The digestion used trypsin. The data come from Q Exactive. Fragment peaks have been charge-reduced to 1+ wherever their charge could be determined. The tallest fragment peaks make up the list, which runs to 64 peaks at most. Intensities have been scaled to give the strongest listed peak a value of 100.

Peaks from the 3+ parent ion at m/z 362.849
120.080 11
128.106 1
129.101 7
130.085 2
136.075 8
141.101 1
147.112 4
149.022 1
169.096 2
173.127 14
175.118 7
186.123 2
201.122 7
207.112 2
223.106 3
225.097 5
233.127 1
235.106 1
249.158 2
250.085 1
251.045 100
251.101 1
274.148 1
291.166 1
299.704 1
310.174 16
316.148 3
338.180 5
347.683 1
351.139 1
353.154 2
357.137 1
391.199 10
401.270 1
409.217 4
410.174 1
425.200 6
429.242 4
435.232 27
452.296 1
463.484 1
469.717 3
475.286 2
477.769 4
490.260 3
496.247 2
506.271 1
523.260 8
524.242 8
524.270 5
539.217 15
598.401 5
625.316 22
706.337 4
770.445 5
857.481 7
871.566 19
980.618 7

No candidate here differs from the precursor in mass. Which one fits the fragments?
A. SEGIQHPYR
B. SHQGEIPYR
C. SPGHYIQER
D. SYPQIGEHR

B fits best. b and y ions matched to peaks: 3 for A, 7 for B, 1 for C and 2 for D.

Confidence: 99%
Marked peaks: y1 (175.118), y2 (338.180), y3 (435.232), b2 (225.097), b3 (353.154), b4 (410.174), b5 (539.217), Imm-Y (136.075)